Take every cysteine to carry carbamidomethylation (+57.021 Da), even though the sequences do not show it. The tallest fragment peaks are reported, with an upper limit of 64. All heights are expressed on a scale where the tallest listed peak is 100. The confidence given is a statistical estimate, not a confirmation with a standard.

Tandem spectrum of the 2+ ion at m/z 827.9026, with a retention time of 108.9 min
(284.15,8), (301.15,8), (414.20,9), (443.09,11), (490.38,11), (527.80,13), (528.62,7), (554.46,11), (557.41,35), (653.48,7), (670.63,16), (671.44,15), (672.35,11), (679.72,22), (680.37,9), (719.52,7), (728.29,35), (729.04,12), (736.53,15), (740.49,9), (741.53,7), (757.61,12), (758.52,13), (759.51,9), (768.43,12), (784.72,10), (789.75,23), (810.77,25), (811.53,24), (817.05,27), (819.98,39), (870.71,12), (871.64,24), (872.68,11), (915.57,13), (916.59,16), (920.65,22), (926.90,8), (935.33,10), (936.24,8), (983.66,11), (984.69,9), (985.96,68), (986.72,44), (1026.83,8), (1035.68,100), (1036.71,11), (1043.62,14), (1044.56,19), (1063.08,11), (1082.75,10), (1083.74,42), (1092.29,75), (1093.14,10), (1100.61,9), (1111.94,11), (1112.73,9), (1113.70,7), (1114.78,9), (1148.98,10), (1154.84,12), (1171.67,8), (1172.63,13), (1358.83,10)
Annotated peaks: y(4)+ at 490.38; y(5)+ +Y at 653.48; y(6)+ +D at 768.43; y(7)+ +F at 915.57; y(8)+ +Q at 1043.62; y(9)+ +Q at 1171.67; b(6)+ at 740.49
What it could be:
  ALIWQQFDYNNSR, very strong, 99%
PTMs: none
Chemical formula: C75H107N21O22
Error: +0.4 ppm
Matched intensity: 6%
Bonds covered: 6 of 12
Taxon: Staphylococcus aureus
Order not fixed by the main ion series: A1-W4, N10-R13

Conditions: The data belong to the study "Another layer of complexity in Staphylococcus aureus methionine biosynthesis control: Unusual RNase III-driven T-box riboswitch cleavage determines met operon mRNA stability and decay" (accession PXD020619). The sample is from Staphylococcus aureus subsp. aureus str. Newman. The protein sample was treated with trypsin for digestion. Fragmentation used: CID. Low-resolution MS/MS; allow 0.5 m/z on fragment masses.